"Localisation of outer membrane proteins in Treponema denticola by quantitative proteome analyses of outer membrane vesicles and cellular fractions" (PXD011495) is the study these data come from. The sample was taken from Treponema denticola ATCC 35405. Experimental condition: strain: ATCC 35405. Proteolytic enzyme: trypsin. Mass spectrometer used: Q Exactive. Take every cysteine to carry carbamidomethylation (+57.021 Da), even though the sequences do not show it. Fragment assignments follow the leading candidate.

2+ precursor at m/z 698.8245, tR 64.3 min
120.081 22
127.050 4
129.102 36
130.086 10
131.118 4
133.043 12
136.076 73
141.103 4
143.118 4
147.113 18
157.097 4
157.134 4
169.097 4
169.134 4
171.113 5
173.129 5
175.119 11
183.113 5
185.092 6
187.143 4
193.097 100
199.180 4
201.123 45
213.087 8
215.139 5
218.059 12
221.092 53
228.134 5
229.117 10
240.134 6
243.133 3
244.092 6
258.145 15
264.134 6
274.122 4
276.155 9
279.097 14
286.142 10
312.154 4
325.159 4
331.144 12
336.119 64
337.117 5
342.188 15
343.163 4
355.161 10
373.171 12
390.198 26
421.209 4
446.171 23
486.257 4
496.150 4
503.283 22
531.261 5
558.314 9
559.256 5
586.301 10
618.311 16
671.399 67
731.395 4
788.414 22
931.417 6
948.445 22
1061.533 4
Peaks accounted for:
147.11	y1+ +K
276.16	y2+ +E
390.20	y3+ +N
503.28	y4+ +L
618.31	y5+ +D
731.40	y6+ +L
788.41	y7+ +G
948.45	y8+ +C
1061.53	y9+ +I
221.09	b2+ +GY
336.12	b3+ +D
129.10	y1-H2O+
130.09	y1-NH3+
258.15	y2-H2O+
373.17	y3-NH3+
486.26	y4-NH3+
931.42	y8-NH3+
193.10	a2+
143.12	internal GL-CO
171.11	internal GL
201.12	internal DI-CO
218.06	internal CG
228.13	internal LN
229.12	internal DI
244.09	internal NE
274.12	internal IC
279.10	internal YD
286.14	internal GLD
331.14	internal ICG
343.16	internal DLN
446.17	internal DICG
133.04	imm. C(cam)
136.08	imm. Y
Peptide candidates:
* GYDICGLDLNEK (near certain, 99%)
PTMs: only the fixed ones
Elemental formula: C59H93N15O22S
Monoisotopic mass: 1395.6340 Da
Precursor mass error: +0.3 ppm
Bonds covered: 10 of 11
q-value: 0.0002
Protein match: Methyltransferase domain-containing protein (TDE_1608, Q73MA1)
Location: 53-64
Protein's organism: Treponema denticola
Observed mass: 1395.634 Da
Residues whose order the peaks leave open: G1-Y2